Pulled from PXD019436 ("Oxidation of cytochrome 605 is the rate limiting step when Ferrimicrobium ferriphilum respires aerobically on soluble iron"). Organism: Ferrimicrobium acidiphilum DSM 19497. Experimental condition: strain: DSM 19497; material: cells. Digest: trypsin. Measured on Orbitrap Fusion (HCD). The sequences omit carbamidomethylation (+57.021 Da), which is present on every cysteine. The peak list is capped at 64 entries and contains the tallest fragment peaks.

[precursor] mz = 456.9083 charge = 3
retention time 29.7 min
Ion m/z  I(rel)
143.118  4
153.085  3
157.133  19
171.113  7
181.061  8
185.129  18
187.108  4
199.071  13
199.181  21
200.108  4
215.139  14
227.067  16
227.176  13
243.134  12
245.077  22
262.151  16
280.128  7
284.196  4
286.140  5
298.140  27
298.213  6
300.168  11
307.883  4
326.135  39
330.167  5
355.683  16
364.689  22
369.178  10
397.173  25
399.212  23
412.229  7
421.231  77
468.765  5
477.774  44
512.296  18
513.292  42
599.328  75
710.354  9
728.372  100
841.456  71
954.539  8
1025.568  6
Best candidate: EDVALLESLHSR
Estimated confidence: 0.99
Molecular formula: C58H97N17O21 | Monoisotopic mass: 1367.7045 Da | Precursor error: -1.0 ppm | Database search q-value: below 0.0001
Fragment ions:
| m/z | ion |
|---|---|
| 262.151 | y2 |
| 399.212 | y3 |
| 200.108 | y3++ |
| 512.296 | y4 |
| 599.328 | y5 |
| 300.168 | y5++ |
| 728.372 | y6 |
| 364.689 | y6++ |
| 841.456 | y7 |
| 421.231 | y7++ |
| 954.539 | y8 |
| 477.774 | y8++ |
| 1025.568 | y9 |
| 513.292 | y9++ |
| 245.077 | b2 |
| 710.354 | y6-H2O |
| 355.683 | y6-H2O++ |
| 412.229 | y7-H2O++ |
| 468.765 | y8-H2O++ |
| 227.067 | b2-H2O |
| 326.135 | b3-H2O |
| 397.173 | b4-H2O |
| 143.118 | int(VA-CO) |
| 157.133 | int(AL-CO) |
| 171.113 | int(VA) |
| 185.129 | int(AL) |
| 199.181 | int(LL-CO) |
| 215.139 | int(LE-CO) |
| 227.176 | int(LL) |
| 243.134 | int(LE) |
| 284.196 | int(VAL) |
| 286.140 | int(DVA) |
| 298.213 | int(ALL) |
| 330.167 | int(LES) |